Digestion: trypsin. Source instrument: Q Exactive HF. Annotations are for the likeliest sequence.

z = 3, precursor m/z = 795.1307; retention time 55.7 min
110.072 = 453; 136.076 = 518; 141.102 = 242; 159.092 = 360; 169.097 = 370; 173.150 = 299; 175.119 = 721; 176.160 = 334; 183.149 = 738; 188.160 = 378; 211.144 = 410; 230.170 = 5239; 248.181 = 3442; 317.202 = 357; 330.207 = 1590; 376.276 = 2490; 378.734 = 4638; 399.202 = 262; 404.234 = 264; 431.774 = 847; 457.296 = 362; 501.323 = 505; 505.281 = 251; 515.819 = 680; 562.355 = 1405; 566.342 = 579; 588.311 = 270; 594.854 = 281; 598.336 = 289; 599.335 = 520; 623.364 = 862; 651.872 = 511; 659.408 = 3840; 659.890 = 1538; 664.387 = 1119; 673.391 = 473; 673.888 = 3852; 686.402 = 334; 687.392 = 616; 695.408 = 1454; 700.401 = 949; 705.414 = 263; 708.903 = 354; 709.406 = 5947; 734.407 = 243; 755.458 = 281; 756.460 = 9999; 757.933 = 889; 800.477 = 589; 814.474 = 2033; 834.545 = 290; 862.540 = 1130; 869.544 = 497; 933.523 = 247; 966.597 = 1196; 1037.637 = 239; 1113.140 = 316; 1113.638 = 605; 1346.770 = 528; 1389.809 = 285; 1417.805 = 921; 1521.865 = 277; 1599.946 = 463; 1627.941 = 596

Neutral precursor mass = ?
From (m/z − 1.00728) × 3 we get 2382.370 Da.

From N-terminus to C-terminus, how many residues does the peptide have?
It has 17 residues.

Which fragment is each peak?
int(PA-CO) 141.102, imm(W) 159.092, int(PA) 169.097, int(PL-CO) 183.149, int(PL) 211.144, cleaved tag 230.170, b1 317.202, y3^2 330.207, y1 376.276, y4^2 378.734, b2 404.234, b4^2 431.774, b3 505.281, b6^2 515.819, y2 562.355, b7^2 566.342, b8^2 594.854, b9^2 623.364, y3 659.408, b10^2 673.888, b11-H2O^2 700.401, b11^2 709.406, y4 756.460, b12^2 757.933, b13^2 814.474, a4 834.545, b4 862.540, y5 869.544, y6 966.597, y7 1037.637, b10 1346.770, a11 1389.809, b11 1417.805, y13 1521.865, a13 1599.946, b13 1627.941

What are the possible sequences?
* [TMT6plex]-SSTK[TMT6plex]PATGGTAPLPPWK[TMT6plex] (prob. 0.99)

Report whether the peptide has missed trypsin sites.
No site was missed.

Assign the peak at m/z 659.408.
The annotation at m/z 659.408 is y3, which stands for the last 3 residues (PWK), charge 1+.

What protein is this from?
Zyxin (ZYX, F7DZB2), residues 283 to 299.